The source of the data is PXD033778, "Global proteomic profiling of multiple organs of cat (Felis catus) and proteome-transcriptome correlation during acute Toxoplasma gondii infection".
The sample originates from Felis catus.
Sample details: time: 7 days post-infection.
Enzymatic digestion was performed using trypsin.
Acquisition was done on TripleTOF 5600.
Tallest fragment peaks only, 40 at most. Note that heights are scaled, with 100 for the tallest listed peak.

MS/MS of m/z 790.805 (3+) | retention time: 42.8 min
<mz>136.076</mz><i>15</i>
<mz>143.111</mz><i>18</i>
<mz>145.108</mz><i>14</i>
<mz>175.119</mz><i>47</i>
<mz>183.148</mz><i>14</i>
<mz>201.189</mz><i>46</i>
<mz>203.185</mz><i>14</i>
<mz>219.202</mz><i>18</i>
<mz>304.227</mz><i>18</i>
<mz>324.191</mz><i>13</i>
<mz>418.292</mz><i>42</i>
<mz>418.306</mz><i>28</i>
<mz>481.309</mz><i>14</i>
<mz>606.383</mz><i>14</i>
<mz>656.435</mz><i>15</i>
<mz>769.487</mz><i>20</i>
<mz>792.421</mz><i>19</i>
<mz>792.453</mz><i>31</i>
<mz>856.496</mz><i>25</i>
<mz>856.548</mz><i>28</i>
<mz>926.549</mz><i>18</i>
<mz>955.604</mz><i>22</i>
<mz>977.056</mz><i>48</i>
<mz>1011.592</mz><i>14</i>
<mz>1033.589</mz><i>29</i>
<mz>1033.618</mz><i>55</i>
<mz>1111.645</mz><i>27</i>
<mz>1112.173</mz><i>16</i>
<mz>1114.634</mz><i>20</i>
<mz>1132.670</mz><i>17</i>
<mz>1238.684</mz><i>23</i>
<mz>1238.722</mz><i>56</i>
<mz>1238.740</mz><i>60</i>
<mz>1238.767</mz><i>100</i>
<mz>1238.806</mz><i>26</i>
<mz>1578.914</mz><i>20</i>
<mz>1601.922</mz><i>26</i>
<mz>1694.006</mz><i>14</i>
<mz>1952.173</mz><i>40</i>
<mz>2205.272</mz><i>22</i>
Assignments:
y1 +R: 175.119
y7: 769.487
y9 +VS: 955.604
y12 +PSV: 1238.740
y16: 1694.006
y18++ +SA: 926.549
y19++ +T: 977.056
b1 +[iTRAQ8plex]-L: 418.292
b3 +TS: 606.383
b5 +AD: 792.453
b8 +ALR: 1132.670
b13: 1601.922
y4-NH3: 481.309
b8-H2O: 1114.634
b18-NH3++: 1033.589
Putative peptide: [iTRAQ8plex]-LTSADALRPSVVSITGPLIR
Posterior probability: 90%
Runners-up: none in contention
Modifications: an iTRAQ 8-plex tag on the N-terminus
Chemical formula: C98[13C]7H184N29[15N]O31
Bonds covered: 9 of 19
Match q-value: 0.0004
Protein: TOG domain-containing protein (GCN1, A0ABI7ZU50)
Protein positions: 2337-2356
Protein's organism: Felis catus
Residues the ladder does not order: A6-R8, P9-V11, V12-S13, I14-I19